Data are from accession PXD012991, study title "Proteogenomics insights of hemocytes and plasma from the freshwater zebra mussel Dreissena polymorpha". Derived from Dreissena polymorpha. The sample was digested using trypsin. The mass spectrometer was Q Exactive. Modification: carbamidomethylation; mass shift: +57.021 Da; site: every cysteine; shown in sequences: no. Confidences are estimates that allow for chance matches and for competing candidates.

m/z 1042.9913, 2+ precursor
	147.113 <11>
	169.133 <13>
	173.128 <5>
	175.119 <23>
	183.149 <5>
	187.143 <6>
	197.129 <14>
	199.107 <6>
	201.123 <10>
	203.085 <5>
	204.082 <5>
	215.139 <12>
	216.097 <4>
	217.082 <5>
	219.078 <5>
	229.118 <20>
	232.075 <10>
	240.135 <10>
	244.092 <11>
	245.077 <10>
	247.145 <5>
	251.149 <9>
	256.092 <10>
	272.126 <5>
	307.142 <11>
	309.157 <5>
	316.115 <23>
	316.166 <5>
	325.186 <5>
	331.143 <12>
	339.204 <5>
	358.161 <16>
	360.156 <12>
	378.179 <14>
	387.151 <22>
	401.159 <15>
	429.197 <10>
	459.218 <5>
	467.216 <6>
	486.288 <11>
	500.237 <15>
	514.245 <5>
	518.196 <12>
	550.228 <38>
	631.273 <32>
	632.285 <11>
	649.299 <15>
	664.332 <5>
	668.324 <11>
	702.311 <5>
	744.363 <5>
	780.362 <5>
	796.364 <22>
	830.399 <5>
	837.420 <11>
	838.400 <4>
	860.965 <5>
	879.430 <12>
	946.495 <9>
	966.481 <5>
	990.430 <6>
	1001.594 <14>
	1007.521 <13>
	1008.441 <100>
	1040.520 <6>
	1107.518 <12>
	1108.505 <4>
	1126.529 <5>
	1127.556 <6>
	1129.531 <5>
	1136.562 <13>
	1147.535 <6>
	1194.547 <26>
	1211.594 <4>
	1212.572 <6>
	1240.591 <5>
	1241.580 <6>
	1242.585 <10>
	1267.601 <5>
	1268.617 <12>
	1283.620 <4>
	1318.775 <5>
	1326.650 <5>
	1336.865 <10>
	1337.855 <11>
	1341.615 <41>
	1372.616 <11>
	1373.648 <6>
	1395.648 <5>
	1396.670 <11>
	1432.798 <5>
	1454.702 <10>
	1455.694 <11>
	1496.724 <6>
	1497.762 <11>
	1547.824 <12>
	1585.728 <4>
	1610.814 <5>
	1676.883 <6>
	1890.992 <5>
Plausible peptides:
  LDEAAMIFSVPDFVGDACK (50%)
  IDEAAMIFSVPDFVGDACK (50%)
Mass alone cannot separate the I and L versions.
Peak identities under the best match:
  1008.441 y9
  1341.615 y12
  550.228 y5
  631.273 b6
  1194.547 y11
  316.115 internal DEA
  796.364 y7
  387.151 internal DEAA
  229.118 b2
  358.161 b3
  649.299 y6
  500.237 b5
  378.179 y3
  1107.518 y10
  360.156 internal PDF
  307.142 y2
  1455.694 y13 M+1
  147.113 y1
  244.092 internal GDA
  429.197 b4
  1454.702 y13
  201.123 a2
  990.430 y9-H2O
  744.363 b7
  316.166 internal AMI
  272.126 internal EAA
  1585.728 y14